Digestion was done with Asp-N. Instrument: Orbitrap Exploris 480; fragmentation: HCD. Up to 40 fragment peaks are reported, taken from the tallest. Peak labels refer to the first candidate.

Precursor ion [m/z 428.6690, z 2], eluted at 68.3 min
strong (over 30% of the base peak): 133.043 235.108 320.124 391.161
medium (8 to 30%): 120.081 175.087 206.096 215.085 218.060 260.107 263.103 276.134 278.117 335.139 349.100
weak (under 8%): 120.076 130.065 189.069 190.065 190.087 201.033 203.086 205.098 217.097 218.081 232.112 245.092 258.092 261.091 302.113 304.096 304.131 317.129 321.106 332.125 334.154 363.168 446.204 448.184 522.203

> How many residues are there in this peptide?
Peptide length = 8 residues.

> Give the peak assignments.
278.117 y2
335.139 y3
263.103 b2
320.124 b3
391.161 b4
522.203 b5
260.107 y2-H2O
317.129 y3-H2O
245.092 b2-H2O
302.113 b3-H2O
235.108 a2
363.168 a4
189.069 MG internal
190.065 GC(+57.02)-CO internal
203.086 AM internal
205.098 FG internal
218.060 GC(+57.02) internal
276.134 FGA internal
349.100 MGC(+57.02) internal
120.081 imm F
133.043 imm C(cam)

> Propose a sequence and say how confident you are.
DFGAMGC(+57.02)V
Confidence in the match: 0.99